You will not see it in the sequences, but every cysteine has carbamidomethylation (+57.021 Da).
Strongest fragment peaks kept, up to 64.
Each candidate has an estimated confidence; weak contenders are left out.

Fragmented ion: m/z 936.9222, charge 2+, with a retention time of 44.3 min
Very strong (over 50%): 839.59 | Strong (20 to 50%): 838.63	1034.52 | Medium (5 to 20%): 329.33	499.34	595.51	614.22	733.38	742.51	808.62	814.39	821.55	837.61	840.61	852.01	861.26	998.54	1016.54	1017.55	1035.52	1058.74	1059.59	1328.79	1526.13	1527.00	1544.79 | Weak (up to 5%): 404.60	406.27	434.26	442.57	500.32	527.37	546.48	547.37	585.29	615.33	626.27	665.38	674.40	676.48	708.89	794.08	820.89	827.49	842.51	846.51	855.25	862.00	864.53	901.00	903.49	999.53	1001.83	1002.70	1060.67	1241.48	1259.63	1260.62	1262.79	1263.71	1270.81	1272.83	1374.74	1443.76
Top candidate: GLSGDDGPDGYPGAN(+0.98)GLPGR, 0.98
Precursor error: +0.7 ppm | Cleavages seen: 10 of 19 | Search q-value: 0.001 | Protein match: Viking, isoform A (vkg, Q9VMV5) | Residues: 978-997 | Taxon: Drosophila melanogaster | Residues the ladder does not order: G1-L2, G4-D5, G7-D9, G10-Y11, G13-A14, G16-L17, P18-R20
Assignments:
329.33,y3
499.34,y5
500.32,y5 isotope
527.37,b6-H2O
742.51,y8
808.62,y17²⁺
814.39,b9
821.55,y9-H2O
839.59,y9
840.61,y9 isotope
852.01,y18²⁺
1016.54,b11-H2O
1017.55,b11-H2O isotope
1034.52,b11
1035.52,b11 isotope
1059.59,y11
1060.67,y11 isotope
1259.63,b14
1260.62,b14 isotope
1328.79,y14
1374.74,b15
1443.76,y15
1544.79,b17

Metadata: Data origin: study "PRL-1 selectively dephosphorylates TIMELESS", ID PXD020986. The sample derives from Drosophila melanogaster. Conditions of this sample: strain: S2; material: cells, immunoprecipitated gel band. Protease for the digest: trypsin. Acquired on LTQ Orbitrap Elite with CID. Fragment m/z values are accurate only to about 0.5.